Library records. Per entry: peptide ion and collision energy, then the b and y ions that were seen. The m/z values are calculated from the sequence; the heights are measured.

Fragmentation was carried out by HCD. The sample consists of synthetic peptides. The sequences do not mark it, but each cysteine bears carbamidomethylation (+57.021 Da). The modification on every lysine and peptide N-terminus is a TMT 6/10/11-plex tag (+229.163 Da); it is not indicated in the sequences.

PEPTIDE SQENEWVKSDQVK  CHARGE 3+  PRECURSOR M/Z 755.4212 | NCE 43
317.202 55 b1; 376.276 100 y1; 445.261 33 b2
475.344 30 y2; 574.303 45 b3; 581.863 10 y6++
603.403 54 y3; 631.398 7 y7++; 688.346 44 b4
718.430 14 y4; 724.437 5 y8++; 730.401 12 b8++
788.959 4 y9++; 805.462 41 y5; 817.389 82 b5
831.430 36 b10++; 845.980 4 y10++; 895.460 7 b11++
1003.468 33 b6; 1102.537 17 b7

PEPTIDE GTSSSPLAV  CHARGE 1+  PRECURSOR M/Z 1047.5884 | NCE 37
189.123 2 y2; 287.192 17 b1; 388.239 25 b2
399.260 11 y4; 475.271 44 b3; 486.292 2 y5
562.303 90 b4; 573.324 2 y6; 649.335 100 b5
746.388 7 b6; 859.472 41 b7; 930.509 18 b8

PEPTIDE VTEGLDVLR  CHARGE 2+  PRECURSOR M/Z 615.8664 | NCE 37
175.119 52 y1; 288.203 8 y2; 329.239 16 b1
387.271 44 y3; 430.286 7 b2; 502.298 3 y4
559.329 10 b3; 615.382 52 y5; 672.404 16 y6
729.434 9 b5; 801.446 7 y7; 844.461 100 b6
902.494 30 y8; 943.530 34 b7; 1056.614 16 b8

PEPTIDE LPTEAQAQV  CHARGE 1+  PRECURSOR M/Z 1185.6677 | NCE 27
246.145 1 y2; 343.254 70 b1; 440.307 4 b2
445.241 4 y4; 516.278 2 y5; 541.355 12 b3
670.397 53 b4; 741.434 47 b5; 843.421 100 y8
869.493 75 b6; 940.530 74 b7; 1068.589 66 b8

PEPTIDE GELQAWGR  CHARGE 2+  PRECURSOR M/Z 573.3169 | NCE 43
175.119 53 y1; 232.140 15 y2; 287.192 18 b1
309.161 1 y5++; 416.234 100 b2; 418.220 11 y3
489.257 9 y4; 529.318 57 b3; 617.315 4 y5
657.377 61 b4; 728.414 15 b5; 730.399 12 y6
859.442 2 y7